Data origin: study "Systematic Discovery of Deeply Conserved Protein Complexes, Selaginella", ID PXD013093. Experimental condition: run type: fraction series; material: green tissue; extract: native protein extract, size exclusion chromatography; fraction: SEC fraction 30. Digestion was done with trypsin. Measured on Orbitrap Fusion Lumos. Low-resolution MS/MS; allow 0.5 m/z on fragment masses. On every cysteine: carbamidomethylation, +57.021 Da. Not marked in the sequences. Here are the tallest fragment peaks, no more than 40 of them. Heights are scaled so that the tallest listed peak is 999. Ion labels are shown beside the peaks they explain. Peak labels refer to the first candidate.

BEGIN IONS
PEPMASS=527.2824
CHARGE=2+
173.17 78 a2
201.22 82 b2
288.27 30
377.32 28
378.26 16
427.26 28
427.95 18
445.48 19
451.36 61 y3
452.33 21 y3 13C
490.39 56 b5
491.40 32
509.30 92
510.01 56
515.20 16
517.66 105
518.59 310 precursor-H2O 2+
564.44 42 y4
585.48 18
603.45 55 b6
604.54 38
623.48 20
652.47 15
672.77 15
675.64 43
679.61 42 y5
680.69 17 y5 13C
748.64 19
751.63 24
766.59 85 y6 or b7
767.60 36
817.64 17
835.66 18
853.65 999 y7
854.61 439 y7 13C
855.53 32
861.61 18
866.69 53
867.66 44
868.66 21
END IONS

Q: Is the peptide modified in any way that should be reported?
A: No modifications to list.

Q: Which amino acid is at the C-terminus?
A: It is arginine (R).

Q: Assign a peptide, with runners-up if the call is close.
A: SISSDIYLR
Estimated confidence: confident, 99%

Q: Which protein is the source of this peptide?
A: Peptidase S8/S53 domain-containing protein (SELMODRAFT_187138, D8TBN0), residues 369 to 377.

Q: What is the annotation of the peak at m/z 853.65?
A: That's y7 at m/z 853.65, in other words the last 7 residues (SSDIYLR), charge 1+.

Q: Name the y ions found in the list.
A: y3, y4, y5 and y7.